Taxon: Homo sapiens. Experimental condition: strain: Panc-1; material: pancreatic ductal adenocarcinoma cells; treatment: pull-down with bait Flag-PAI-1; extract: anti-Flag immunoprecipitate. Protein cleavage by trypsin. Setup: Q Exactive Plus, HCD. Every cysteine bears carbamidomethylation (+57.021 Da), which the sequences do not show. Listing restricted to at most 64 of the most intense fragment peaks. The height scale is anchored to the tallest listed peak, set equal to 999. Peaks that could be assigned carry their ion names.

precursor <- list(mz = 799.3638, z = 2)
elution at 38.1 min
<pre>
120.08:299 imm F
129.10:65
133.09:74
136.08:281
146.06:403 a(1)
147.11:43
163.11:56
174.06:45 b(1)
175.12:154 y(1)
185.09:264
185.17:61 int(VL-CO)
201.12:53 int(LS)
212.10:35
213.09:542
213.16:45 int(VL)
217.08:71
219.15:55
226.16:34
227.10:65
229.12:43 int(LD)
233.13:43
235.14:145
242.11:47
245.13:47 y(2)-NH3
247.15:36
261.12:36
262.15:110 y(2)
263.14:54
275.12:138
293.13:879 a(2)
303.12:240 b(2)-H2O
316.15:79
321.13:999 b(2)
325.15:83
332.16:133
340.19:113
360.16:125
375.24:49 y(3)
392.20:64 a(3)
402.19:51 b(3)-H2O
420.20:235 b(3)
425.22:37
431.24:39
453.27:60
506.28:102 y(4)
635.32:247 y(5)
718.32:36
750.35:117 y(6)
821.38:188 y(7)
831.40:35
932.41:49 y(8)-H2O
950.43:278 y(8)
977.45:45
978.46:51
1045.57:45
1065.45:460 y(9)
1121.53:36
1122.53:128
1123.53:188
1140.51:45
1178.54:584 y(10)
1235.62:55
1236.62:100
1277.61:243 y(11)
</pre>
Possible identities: {"[+26.0157]-M[+15.9949]FVLDEADEMLSR": 0.85}
Calculated monoisotopic mass: 1596.7164 Da
Matched intensity: 63%
Bond coverage: 12 of 12